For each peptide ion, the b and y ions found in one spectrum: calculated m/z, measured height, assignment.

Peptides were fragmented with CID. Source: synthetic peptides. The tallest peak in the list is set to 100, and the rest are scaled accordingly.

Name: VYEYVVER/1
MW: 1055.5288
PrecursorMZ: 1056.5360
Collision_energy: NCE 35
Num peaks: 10
304.162 2 y2
392.182 20 b3
403.230 2 y3
502.298 4 y4
555.245 29 b4
654.313 16 b5
665.362 100 y5
753.382 10 b6
794.404 4 y6
957.468 5 y7

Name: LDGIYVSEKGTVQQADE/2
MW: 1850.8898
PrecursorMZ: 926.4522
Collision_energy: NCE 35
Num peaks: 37
286.140 5 b3
334.124 5 y3
399.224 7 b4
462.183 16 y4
503.266 4 b9^2
562.287 7 b5
582.301 2 b11^2
590.242 35 y5
596.278 4 y11^2
631.835 7 b12^2
645.812 3 y12^2
661.356 26 b6
689.310 15 y6
695.864 3 b13^2
727.344 5 y13^2
748.388 7 b7
759.894 34 b14^2
783.886 3 y14^2
790.358 8 y7
795.412 49 b15^2
812.397 11 y15^2
847.379 21 y8
852.926 100 b16^2
869.910 6 y16^2
877.430 18 b8
975.474 20 y9
1005.525 16 b9
1062.547 11 b10
1104.517 19 y10
1163.594 29 b11
1191.549 94 y11
1262.663 96 b12
1290.617 38 y12
1390.721 37 b13
1453.681 32 y13
1518.780 10 b14
1589.817 2 b15

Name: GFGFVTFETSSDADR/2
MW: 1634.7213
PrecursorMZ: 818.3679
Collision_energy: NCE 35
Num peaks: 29
262.119 3 b3
290.146 2 y2
361.183 6 y3
409.187 8 b4
476.210 8 y4
508.255 19 b5
563.242 18 y5
564.744 4 y10^2
609.303 10 b6
614.278 2 y11^2
650.274 25 y6
687.812 3 y12^2
716.323 6 y13^2
751.322 38 y7
756.372 13 b7
789.857 3 y14^2
880.364 44 y8
885.414 10 b8
986.462 10 b9
1027.433 47 y9
1073.494 7 b10
1128.480 100 y10
1160.526 3 b11
1227.549 33 y11
1275.553 4 b12
1346.590 2 b13
1374.617 2 y12
1431.639 3 y13
1461.617 3 b14

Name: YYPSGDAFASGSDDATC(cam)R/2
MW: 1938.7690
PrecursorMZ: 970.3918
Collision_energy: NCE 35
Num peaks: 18
507.234 4 y4
622.261 4 y5
737.288 2 y6
754.304 2 b7
807.328 100 y16^2
824.320 2 y7
881.342 8 y8
888.860 2 y17^2
901.373 4 b8
1039.411 12 y10
1059.442 2 b10
1186.479 6 y11
1257.516 6 y12
1318.522 1 b13
1372.543 1 y13
1429.565 3 y14
1516.597 1 y15
1613.650 5 y16

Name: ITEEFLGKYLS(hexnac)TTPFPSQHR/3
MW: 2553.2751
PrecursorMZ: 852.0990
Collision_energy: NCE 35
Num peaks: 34
312.178 3 y2
434.725 27 y7^2
440.236 1 y3
473.224 1 b4
485.249 8 y8^2
527.268 4 y4
535.773 3 y9^2
620.293 5 b5
624.321 31 y5
680.828 3 y10^2
733.377 35 b6
737.370 1 y11^2
742.880 6 b11^2
771.390 7 y6
790.398 4 b7
793.403 3 b12^2
818.902 5 y12^2
843.927 6 b13^2
868.442 100 y7
911.460 9 y14^2
918.493 2 b8
968.002 4 y15^2
969.490 8 y8
1014.514 3 b16^2
1041.536 4 y16^2
1070.538 3 y9
1081.556 5 b9
1106.058 2 y17^2
1170.579 4 y18^2
1190.589 4 b19^2
1194.641 8 b10
1360.649 1 y10
1484.752 14 b11
1686.847 2 b13

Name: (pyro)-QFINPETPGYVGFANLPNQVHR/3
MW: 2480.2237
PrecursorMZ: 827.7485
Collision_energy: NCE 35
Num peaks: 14
372.192 3 b3
486.235 6 b4
626.831 2 y11^2
676.365 1 y12^2
712.330 2 b6
750.401 4 y6
786.408 2 y14^2
813.378 4 b7
834.934 7 y15^2
885.458 14 y16^2
949.979 4 y17^2
998.505 100 y18^2
1048.565 1 y9
1055.527 3 y19^2

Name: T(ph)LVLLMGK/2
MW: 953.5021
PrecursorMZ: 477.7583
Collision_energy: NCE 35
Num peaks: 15
147.113 8 y1
204.134 15 y2
224.633 4 y4^2
295.105 14 b2
330.709 11 y6^2
335.175 33 y3
394.174 99 b3
448.259 41 y4
507.258 6 b4
561.343 100 y5
620.342 18 b5
660.411 55 y6
751.382 10 b6
773.495 10 y7
808.404 9 b7

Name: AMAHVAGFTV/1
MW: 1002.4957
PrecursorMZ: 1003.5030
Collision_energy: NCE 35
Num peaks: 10
411.181 8 b4
494.261 1 y5
510.249 32 b5
581.286 26 b6
593.329 3 y6
638.308 17 b7
730.388 12 y7
785.376 100 b8
801.425 6 y8
886.424 41 b9